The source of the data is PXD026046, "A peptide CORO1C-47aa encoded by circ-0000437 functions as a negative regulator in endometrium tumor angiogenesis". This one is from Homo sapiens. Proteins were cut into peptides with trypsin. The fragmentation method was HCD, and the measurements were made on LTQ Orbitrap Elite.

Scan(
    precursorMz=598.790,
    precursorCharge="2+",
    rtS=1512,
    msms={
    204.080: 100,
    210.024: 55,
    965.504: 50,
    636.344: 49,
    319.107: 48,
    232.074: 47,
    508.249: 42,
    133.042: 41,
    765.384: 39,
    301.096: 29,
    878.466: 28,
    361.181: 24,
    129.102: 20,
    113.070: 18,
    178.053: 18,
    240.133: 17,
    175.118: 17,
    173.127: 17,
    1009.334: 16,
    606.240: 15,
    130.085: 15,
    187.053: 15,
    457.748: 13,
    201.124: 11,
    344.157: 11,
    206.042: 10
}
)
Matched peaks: 175.118 y1, 361.181 y3, 508.249 y4, 636.344 y5, 765.384 y6, 878.466 y7, 965.504 y8, 232.074 b2, 319.107 b3, 344.157 y3-NH3, 301.096 b3-H2O, 133.042 a1, 204.080 a2, 173.127 int SL-CO, 201.124 int SL
Interpretation: C[Carbamidomethyl]ASLQ[Deamidated]KFGER (0.50); C[Carbamidomethyl]ASIQ[Deamidated]KFGER (0.50)
Neutral mass: 1195.565 Da